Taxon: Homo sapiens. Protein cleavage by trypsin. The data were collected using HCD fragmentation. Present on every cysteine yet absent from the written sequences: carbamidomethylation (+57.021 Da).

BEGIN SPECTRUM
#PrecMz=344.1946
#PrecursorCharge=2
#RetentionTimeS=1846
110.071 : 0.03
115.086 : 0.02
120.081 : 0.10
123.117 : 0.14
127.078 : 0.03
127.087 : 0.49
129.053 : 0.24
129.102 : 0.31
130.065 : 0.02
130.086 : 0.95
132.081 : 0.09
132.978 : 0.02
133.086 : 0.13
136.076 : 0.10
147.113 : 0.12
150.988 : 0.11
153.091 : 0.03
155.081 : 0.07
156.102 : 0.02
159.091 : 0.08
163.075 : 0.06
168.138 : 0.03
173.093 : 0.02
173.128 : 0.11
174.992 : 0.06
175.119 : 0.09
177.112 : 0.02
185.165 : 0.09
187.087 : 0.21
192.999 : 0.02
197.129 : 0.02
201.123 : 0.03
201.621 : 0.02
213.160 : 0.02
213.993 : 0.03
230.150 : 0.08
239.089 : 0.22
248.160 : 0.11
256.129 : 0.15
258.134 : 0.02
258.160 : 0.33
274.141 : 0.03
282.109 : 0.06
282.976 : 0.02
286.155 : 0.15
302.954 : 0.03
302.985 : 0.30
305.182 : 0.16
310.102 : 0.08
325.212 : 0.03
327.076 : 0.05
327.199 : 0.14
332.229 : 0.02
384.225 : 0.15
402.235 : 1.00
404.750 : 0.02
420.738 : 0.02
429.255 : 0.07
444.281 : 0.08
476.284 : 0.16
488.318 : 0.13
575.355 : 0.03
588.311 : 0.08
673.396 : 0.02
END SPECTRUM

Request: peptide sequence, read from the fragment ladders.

For the precursor at m/z 344.1946 in charge state 2+, the neutral mass is 686.375 Da.

y series, reading in from the C-terminus, initial value water plus a proton (19.018):
y1 147.113: +128.095 = K
y2 248.160: +101.047 = T
y3 305.182: +57.022 = G
y4 402.235: +97.053 = P
y5 588.311: +186.076 = W
Going from the last y ion to the whole peptide (MH+): 99.07 = V

Match = VWPGTK, mass (calc.) = 686.375 Da.

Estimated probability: 98%
Interpreted peaks: 127.087: int(PG-CO) | 129.102: y1-H2O | 130.086: y1-NH3 | 147.113: y1 | 155.081: int(PG) | 159.091: immonium W | 201.621: y4++ | 230.150: y2-H2O | 248.160: y2 | 256.129: int(PGT) | 258.160: a2 | 286.155: b2 | 305.182: y3 | 384.225: y4-H2O | 402.235: y4 | 588.311: y5